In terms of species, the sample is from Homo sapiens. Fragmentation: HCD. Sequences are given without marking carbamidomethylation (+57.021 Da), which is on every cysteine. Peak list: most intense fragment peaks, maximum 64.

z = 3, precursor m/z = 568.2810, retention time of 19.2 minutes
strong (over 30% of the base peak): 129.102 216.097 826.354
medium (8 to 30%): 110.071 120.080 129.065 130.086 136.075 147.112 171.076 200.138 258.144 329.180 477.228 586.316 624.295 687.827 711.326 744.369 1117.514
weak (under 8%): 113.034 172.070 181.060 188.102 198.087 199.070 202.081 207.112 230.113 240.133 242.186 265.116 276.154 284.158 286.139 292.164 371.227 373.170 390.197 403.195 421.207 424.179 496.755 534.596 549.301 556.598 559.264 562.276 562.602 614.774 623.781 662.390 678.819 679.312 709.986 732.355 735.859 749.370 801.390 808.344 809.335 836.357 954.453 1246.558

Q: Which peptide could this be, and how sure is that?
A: TNIKEYKDSFSNEK, 99%

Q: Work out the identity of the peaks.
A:
120.080 → F immonium
129.102 → y1-H2O
130.086 → y1-NH3
136.075 → Y immonium
147.112 → y1
188.102 → a2
198.087 → b2-H2O
199.070 → b2-NH3
202.081 → internal SN
216.097 → b2
230.113 → y4-H2O++
242.186 → internal IK
258.144 → y2-H2O
276.154 → y2
292.164 → internal YK
329.180 → b3
371.227 → internal IKE
373.170 → y3-NH3
390.197 → y3
403.195 → internal KEY-H2O
421.207 → internal KEY
477.228 → y4
496.755 → b8++
534.596 → y13+++
549.301 → internal KEYK
559.264 → y9++
562.276 → precursor-H2O+++
562.602 → precursor-NH3+++
586.316 → b5
614.774 → y10-H2O++
623.781 → y10++
624.295 → y5
678.819 → y11-H2O++
679.312 → y11-NH3++
687.827 → y11++
711.326 → y6
732.355 → b6-NH3
735.859 → y12-NH3++
744.369 → y12++
801.390 → y13++
808.344 → y7-H2O
826.354 → y7
954.453 → y8
1117.514 → y9
1246.558 → y10